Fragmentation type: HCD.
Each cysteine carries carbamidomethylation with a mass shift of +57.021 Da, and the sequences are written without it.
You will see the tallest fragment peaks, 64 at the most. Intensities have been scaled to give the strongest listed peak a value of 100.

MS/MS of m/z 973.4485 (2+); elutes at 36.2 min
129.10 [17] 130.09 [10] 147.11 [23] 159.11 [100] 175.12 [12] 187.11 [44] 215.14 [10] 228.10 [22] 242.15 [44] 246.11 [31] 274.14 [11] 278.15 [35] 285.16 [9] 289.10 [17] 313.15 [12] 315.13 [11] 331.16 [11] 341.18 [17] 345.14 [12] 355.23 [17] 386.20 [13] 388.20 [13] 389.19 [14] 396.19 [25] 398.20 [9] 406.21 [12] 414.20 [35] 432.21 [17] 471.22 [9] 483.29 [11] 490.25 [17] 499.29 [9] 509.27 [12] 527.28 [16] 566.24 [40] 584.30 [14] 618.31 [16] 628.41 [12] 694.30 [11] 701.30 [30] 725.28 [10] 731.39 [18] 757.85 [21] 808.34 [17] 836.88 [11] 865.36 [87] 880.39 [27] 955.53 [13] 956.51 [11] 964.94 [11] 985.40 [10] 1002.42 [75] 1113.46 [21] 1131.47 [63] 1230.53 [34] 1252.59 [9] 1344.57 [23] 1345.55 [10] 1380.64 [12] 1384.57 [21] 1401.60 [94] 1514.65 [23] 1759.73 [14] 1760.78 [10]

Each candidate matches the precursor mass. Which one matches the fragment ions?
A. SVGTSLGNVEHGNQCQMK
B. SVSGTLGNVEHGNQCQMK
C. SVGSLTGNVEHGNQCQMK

Pick B, SVSGTLGNVEHGNQCQMK.

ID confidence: firm
Assigned peaks:
  129.10 y1-18
  130.09 y1-17
  147.11 y1
  159.11 a2
  187.11 b2
  215.14 int. TL
  228.10 int. SGT-18
  246.11 int. SGT
  274.14 b3
  278.15 y2
  285.16 int. LGN
  289.10 int. QC
  313.15 b4-18
  331.16 b4
  386.20 int. TLGN
  388.20 y3-18
  389.19 y3-17
  406.21 y3
  414.20 b5-18
  432.21 b5
  527.28 b6-18
  566.24 y4
  584.30 b7-18
  694.30 y5
  701.30 y12^2
  757.85 y13^2
  808.34 y6
  836.88 y15^2
  865.36 y7
  880.39 y16^2
  964.94 p-17^2
  985.40 y8-17
  1002.42 y8
  1113.46 y9-18
  1131.47 y9
  1230.53 y10
  1252.59 b13
  1344.57 y11
  1380.64 b14
  1384.57 y12-17
  1401.60 y12